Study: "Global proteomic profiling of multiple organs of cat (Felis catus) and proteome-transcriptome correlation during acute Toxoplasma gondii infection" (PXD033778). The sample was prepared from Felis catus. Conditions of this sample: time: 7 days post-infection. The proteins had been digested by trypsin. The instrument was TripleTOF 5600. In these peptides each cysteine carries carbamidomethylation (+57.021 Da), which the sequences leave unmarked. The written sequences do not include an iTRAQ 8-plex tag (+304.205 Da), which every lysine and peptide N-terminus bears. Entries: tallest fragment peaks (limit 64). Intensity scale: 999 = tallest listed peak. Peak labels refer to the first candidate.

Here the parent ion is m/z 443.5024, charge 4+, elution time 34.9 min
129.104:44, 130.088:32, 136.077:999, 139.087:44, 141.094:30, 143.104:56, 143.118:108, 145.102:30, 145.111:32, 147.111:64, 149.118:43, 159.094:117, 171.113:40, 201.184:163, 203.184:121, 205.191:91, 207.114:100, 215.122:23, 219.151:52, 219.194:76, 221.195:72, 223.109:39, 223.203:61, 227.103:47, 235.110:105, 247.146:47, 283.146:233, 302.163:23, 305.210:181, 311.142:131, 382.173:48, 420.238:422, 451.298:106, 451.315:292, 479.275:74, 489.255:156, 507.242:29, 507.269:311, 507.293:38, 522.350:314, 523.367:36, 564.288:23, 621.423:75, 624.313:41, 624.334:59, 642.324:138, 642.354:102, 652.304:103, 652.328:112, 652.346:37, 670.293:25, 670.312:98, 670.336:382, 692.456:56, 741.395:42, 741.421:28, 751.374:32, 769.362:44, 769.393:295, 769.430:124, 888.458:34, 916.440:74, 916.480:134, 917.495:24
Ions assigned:
mz,ion
451.315,y1
522.350,y2
621.423,y3
692.456,y4
420.238,b1
507.269,b2
670.336,b3
769.393,b4
916.480,b5
489.255,b2-H2O
652.328,b3-H2O
751.374,b4-H2O
479.275,a2
642.324,a3
143.118,internal AV-CO
171.113,internal AV
382.173,internal FYA
136.077,immonium Y
305.210,cleaved tag
Match: DSYVFYAVAK
Reliability: confident, 99%
Mods: only the fixed ones | Molecular formula: C70[13C]14H127N17[15N]2O22 | Matched intensity: 59% | Backbone bonds with an ion: 9 of 9 | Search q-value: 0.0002 | Source protein: Cadherin 17 (CDH17, A0ABI7Z8Y2) | Residues: 332-341 | Species: Felis catus